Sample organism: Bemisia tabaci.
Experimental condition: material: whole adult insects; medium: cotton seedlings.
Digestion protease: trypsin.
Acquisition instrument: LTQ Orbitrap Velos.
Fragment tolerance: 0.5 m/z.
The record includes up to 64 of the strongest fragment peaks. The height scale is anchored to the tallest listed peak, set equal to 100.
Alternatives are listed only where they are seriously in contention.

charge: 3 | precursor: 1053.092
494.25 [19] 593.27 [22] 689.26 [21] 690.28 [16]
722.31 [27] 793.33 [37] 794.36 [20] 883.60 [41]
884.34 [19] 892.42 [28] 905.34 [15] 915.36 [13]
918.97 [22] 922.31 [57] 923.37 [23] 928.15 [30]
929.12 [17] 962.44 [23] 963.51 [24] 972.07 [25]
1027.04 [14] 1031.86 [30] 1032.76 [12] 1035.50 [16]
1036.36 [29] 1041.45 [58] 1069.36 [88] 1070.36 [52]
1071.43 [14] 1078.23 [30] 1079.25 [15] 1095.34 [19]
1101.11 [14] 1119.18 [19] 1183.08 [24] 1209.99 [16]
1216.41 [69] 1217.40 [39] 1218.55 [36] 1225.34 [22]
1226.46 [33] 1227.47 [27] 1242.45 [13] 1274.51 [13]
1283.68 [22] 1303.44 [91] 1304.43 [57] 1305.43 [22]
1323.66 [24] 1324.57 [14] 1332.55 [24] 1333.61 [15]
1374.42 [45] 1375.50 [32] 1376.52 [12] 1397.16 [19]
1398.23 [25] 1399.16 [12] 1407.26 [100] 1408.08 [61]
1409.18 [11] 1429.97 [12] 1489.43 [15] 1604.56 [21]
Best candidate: QGDYKNPEYFC(mmts)YNDASFFEAEVEMSK - 0.90
Modifications: methylthio (MMTS) blocking on C11 | Calculated monoisotopic mass: 3156.2827 Da | Share of listed intensity explained: 55% | Bond coverage: 15 of 25 | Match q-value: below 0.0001 | Measured neutral mass: 3156.254 Da | Order not shown by the fragments: Q1-K5, P7-Y9, C11-N13, M24-K26
Labelled peaks: 494.25 (y4) | 593.27 (y5) | 689.26 (b6-17) | 722.31 (y6) | 793.33 (y7) | 794.36 (y7 M+1) | 892.42 (b14^2+) | 915.36 (b8-17) | 918.97 (b15-18^2+) | 922.31 (y8) | 923.37 (y8 M+1) | 962.44 (b16-18^2+) | 1031.86 (y17^2+) | 1069.36 (y9) | 1070.36 (y9 M+1) | 1095.34 (b9) | 1183.08 (b19^2+) | 1216.41 (y10) | 1217.40 (y10 M+1) | 1226.46 (y20^2+) | 1242.45 (b10) | 1283.68 (y21^2+) | 1303.44 (y11) | 1304.43 (y11 M+1) | 1323.66 (b22-18^2+) | 1332.55 (b22^2+) | 1374.42 (y12) | 1375.50 (y12 M+1) | 1397.16 (b23^2+) | 1489.43 (y13)